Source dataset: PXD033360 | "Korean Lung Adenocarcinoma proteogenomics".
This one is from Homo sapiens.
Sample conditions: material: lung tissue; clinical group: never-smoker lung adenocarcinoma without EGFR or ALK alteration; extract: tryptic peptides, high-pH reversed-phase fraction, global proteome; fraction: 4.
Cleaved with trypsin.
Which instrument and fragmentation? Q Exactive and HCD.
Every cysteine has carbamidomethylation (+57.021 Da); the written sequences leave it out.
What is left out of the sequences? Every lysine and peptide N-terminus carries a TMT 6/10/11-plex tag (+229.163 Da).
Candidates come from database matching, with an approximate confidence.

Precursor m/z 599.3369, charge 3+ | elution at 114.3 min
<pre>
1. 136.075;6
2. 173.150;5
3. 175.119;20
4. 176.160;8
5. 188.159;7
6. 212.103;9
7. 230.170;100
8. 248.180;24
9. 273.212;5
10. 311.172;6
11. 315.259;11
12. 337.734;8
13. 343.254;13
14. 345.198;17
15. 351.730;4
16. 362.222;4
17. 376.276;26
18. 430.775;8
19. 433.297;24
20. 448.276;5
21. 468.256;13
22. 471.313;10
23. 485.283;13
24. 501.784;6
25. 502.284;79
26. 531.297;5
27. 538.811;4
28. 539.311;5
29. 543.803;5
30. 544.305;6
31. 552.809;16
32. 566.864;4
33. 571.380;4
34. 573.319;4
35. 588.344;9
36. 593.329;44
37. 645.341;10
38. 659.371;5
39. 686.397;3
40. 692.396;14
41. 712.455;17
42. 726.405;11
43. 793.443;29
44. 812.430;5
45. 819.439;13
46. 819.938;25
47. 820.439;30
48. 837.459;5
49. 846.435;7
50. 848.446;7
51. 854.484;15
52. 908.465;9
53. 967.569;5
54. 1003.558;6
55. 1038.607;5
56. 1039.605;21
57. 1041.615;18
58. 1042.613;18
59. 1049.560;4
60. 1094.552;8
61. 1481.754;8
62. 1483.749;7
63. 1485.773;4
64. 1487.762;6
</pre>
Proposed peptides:
1. DKWDTVCGK (very high)
Formula: C71[13C]12H133N16[15N]3O22S; Calculated mass: 1794.9907 Da; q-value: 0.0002; Protein: Microtubule-actin cross-linking factor 1, isoforms 6/7 (MACF1, O94854); Precursor neutral mass: 1794.989 Da; Order taken from the database: none
Marked peaks:
- 230.17: cleaved tag
- 345.20: b1
- 351.73: b2++
- 376.28: y1
- 433.30: y2
- 502.28: b4++
- 543.80: b5-H2O++
- 544.31: b5-H2O++ 13C
- 552.81: b5++
- 593.33: y3
- 659.37: internal-KWD
- 692.40: y4
- 726.41: y8++
- 793.44: y5
- 908.47: y6
- 1003.56: b4
- 1094.55: y7